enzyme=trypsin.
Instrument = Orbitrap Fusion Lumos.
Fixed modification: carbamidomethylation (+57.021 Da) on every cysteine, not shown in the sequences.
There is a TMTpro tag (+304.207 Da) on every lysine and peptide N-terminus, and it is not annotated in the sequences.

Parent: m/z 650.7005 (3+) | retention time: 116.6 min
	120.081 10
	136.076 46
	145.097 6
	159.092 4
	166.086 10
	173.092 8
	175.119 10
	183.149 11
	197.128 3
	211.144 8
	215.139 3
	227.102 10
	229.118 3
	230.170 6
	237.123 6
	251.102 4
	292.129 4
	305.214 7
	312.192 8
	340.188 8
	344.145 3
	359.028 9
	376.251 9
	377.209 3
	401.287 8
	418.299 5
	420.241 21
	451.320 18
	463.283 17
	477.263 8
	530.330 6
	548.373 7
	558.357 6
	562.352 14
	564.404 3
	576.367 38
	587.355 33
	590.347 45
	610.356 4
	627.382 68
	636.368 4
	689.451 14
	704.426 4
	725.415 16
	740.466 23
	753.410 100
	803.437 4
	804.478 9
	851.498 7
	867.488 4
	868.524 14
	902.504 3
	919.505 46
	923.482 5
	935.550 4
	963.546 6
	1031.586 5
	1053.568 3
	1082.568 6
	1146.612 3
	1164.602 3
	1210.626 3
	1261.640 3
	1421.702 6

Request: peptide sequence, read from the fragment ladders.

From precursor m/z 650.7005 and charge 3+, the neutral mass comes to 1949.080 Da.

y series | from C-terminus | start H2O + H+ (19.018):
y1 175.119: +156.101 = R
y3 401.287: +226.168 = a gap consistent with L/I + L/I
y4 530.330: +129.043 = E
y5 627.382: +97.052 = P
y6 740.466: +113.084 = L/I
y7 868.524: +128.058 = Q
y8 1031.586: +163.062 = Y
y9 1146.612: +115.026 = D
y10 1261.640: +115.028 = D
Beyond the last y ion, up to the whole peptide (MH+): 688.45 = a gap of unknown composition

b series (read from the N-terminus; start 1.007, a proton):
b1 376.251: +375.244 = A with the terminal +304.21
b2 463.283: +87.032 = S
b3 576.367: +113.084 = L/I
b4 689.451: +113.084 = L/I
b5 804.478: +115.027 = D
b6 919.505: +115.027 = D
b7 1082.568: +163.063 = Y
b8 1210.626: +128.058 = Q

That gives ASLLDDYQLPE{226.168}R; these steps do not settle the rest. L stands for leucine or isoleucine, which have the same mass.

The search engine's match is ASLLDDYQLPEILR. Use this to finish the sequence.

226.168 = IL (calculated 226.168)
Calculated mass 1949.079 Da; observed 1949.080 Da.

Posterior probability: 0.99
Assigned peaks: imm Y = 136.076, y(1) = 175.119, int LP-CO = 183.149, int LP = 211.144, int PE = 227.102, int LD = 229.118, int YQ = 292.129, intact tag = 305.214, int LPE = 340.188, int LDD = 344.145, b(1) = 376.251, y(3) = 401.287, b(2) = 463.283, y(4) = 530.330, a(3) = 548.373, b(3)-H2O = 558.357, b(3) = 576.367, y(5)-NH3 = 610.356, y(5) = 627.382, b(4) = 689.451, y(6) = 740.466, b(5) = 804.478, y(7)-NH3 = 851.498, y(7) = 868.524, b(6) = 919.505, y(8) = 1031.586, b(7) = 1082.568, y(9) = 1146.612, b(8) = 1210.626, y(10) = 1261.640